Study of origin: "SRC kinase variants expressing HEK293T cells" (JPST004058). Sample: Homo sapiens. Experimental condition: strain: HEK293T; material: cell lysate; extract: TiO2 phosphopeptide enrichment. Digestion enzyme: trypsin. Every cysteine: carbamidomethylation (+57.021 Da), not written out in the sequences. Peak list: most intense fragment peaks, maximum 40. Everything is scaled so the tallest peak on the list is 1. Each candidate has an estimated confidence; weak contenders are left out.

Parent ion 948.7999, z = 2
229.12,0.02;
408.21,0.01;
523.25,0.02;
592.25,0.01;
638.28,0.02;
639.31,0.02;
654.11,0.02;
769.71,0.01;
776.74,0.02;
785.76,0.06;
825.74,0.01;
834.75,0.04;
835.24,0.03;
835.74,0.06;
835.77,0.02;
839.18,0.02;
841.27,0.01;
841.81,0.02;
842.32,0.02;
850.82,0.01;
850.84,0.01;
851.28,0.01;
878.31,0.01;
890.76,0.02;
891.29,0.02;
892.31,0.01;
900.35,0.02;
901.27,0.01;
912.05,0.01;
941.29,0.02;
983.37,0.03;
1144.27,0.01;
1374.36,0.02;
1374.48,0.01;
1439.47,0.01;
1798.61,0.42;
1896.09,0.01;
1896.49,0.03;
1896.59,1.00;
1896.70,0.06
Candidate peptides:
* VEMYS[Phospho]GS[Phospho]DDDDDFNK (prob. 50%)
* VEMY[Phospho]S[Phospho]GSDDDDDFNK (prob. 25%)
* VEMY[Phospho]SGS[Phospho]DDDDDFNK (prob. 10%)
Localization is not certain.
Measured neutral mass: 1895.585 Da
Ion assignments under the best match: b2 = 229.12 | y4 = 523.25 | b5-98 = 592.25 | y5 = 638.28 | y13-98^2 = 785.76 | y13-18^2 = 825.74 | y13^2 = 834.75 | y14-17^2 = 890.76 | y8 = 983.37 | b9 = 1144.27 | b11 = 1374.36 | y12-98 = 1439.47 | precursor = 1896.59